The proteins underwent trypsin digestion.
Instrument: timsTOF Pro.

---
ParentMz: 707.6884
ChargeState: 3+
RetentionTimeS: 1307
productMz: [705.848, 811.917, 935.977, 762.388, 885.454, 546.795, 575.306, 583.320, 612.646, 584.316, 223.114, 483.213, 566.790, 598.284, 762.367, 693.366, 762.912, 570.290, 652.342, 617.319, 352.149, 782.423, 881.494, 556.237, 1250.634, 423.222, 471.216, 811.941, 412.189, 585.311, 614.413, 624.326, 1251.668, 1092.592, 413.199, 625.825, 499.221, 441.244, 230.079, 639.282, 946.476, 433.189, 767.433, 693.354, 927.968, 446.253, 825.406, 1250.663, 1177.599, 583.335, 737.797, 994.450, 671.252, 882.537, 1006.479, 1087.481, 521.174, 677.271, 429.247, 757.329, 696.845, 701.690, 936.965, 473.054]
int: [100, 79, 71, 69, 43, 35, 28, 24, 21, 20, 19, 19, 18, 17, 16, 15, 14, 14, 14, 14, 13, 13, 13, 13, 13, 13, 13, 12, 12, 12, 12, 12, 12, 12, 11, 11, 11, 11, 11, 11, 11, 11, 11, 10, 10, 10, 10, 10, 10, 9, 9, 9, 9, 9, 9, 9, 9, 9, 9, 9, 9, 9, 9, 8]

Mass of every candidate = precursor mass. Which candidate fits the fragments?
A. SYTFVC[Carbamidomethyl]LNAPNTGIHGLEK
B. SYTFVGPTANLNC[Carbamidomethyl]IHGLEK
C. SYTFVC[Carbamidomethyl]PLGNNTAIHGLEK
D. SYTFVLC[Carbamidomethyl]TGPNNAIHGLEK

Pick D, SYTFVLC[Carbamidomethyl]TGPNNAIHGLEK.

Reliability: 99%
Fragment ions:
mz,ion
705.848,y13^2+
811.917,y15^2+
935.977,y17^2+
762.388,y14^2+
885.454,y16^2+
546.795,y10^2+
575.306,y11^2+
583.320,y5
566.790,y11-NH3^2+
598.284,b5
693.366,b6-H2O
570.290,a5
617.319,y12-NH3^2+
352.149,b3
881.494,y8
412.189,internal YTF
1251.668,y12 isotope
1092.592,y10
625.825,y12^2+
499.221,b4
441.244,y8^2+
767.433,y7
446.253,y4
1250.663,y12
696.845,y13-H2O^2+
701.690,parent-H2O^3+